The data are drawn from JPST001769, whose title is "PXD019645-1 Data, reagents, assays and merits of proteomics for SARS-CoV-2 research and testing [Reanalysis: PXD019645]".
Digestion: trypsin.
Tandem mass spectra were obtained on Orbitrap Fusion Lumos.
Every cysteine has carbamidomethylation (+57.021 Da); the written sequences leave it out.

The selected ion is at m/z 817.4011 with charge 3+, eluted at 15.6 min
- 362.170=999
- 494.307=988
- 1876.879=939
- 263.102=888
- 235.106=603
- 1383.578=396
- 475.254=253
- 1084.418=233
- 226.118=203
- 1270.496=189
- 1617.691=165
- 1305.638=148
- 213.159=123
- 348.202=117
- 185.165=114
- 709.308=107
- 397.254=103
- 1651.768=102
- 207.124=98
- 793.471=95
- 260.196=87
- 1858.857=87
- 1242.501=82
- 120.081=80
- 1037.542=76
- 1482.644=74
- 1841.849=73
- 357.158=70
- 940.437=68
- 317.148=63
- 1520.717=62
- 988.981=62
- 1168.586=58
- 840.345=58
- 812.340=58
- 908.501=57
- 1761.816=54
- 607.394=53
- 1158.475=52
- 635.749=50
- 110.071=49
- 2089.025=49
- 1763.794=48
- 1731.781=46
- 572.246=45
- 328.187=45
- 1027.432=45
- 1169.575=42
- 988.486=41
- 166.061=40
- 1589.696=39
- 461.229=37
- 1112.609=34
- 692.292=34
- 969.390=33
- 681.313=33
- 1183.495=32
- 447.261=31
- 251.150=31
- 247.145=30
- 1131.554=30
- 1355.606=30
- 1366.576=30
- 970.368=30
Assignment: DFVLVPQMSQHMEDWIPHLK, probability 0.99
PTMs: none; Chemical formula: C112H168N28O30S2; Calculated mass: 2449.1923 Da; Error: -4.4 ppm; Intensity explained: 75%; Cleavages seen: 15 of 19; Residues the ladder does not order: D1-F2, P6-Q7, S9-Q10, L19-K20
Peak labels: 110.07 imm. H, 120.08 imm. F, 185.17 VL-CO internal, 213.16 VL internal, 226.12 PQ internal, 235.11 a2, 247.15 FV internal, 251.15 HL internal, 260.20 y2, 263.10 b2, 348.20 IPH internal, 357.16 PQM internal, 362.17 b3, 397.25 y3, 447.26 a4, 475.25 b4, 494.31 y4, 572.25 PQMSQ internal, 607.39 y5, 709.31 PQMSQH internal, 793.47 y6, 908.50 y7, 988.49 y16++, 988.98 y16++ isotope, 1037.54 y8, 1168.59 y9, 1305.64 y10, 1520.72 y12, 1651.77 y13, 1761.82 y14-H2O, 1858.86 y15-H2O, 1876.88 y15, 2089.03 y17